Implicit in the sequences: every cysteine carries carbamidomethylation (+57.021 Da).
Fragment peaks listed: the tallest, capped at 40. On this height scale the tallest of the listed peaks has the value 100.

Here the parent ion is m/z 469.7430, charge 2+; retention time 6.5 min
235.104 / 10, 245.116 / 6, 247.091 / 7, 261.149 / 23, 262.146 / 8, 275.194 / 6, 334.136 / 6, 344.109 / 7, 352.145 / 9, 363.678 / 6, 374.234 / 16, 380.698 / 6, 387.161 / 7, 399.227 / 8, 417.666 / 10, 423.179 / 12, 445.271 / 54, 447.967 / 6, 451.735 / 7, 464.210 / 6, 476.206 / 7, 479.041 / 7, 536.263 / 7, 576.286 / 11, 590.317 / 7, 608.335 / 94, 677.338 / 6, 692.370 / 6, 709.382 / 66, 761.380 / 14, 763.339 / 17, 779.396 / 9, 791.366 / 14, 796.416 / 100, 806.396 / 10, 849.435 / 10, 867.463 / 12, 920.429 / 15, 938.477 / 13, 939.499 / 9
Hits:
  AASTYALNK | secure
Mods: none
Elemental formula: C41H67N11O14
Matched intensity: 64%
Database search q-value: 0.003
Observed mass: 937.471 Da
Assignments: {"internal-YA": 235.104, "y2": 261.149, "internal-STY-H2O": 334.136, "internal-STY": 352.145, "y3": 374.234, "y4": 445.271, "b5-H2O": 476.206, "y5": 608.335, "y6-NH3": 692.370, "y6": 709.382, "y7-NH3": 779.396, "y7": 796.416, "y8-H2O": 849.435, "y8": 867.463}

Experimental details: The protease here was trypsin.